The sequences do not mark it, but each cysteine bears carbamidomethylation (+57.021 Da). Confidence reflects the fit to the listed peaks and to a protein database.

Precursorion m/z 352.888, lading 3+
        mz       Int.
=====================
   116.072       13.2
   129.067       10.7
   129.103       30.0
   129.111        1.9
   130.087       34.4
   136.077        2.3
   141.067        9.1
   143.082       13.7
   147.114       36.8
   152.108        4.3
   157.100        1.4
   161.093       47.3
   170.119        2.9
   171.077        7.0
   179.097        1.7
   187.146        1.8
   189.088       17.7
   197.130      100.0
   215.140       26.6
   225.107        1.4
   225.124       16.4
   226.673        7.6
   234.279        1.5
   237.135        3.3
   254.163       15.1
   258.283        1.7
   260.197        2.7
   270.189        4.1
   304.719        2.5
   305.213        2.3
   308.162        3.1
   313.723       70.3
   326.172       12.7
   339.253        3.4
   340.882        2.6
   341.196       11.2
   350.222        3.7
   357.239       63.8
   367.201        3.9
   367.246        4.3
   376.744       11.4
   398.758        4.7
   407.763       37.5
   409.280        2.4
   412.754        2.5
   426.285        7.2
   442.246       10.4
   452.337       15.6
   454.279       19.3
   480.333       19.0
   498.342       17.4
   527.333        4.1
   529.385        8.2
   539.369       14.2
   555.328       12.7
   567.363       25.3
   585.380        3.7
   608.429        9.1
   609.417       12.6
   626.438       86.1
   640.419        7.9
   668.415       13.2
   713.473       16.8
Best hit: ELTSPRLIK - very strong, 99%
Calculated mass: 1055.6339 Da; Explained intensity: 64%; Bonds covered: 7 of 8; From protein: Sulfotransferase 4A1 (SULT4A1, Q9BR01); Protein's organism: Homo sapiens; Observed mass: 1055.642 Da
Annotated peaks: 129.103 = y1-H2O+, 130.087 = y1-NH3+, 147.114 = y1+, 161.093 = TS-CO internal, 171.077 = TS-H2O internal, 187.146 = y3++, 189.088 = TS internal, 215.140 = a2+, 225.124 = b2-H2O+, 254.163 = PR internal, 260.197 = y2+, 305.213 = y5-NH3++, 313.723 = y5++, 326.172 = b3-H2O+, 341.196 = SPR internal, 357.239 = y6++, 367.246 = PRL internal, 398.758 = y7-H2O++, 407.763 = y7++, 442.246 = TSPR internal, 454.279 = SPRL internal, 480.333 = PRLI internal, 529.385 = y4+, 609.417 = y5-NH3+, 626.438 = y5+, 713.473 = y6+

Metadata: Taxon: Homo sapiens. Digestion was done with trypsin. Fragmentation technique: HCD.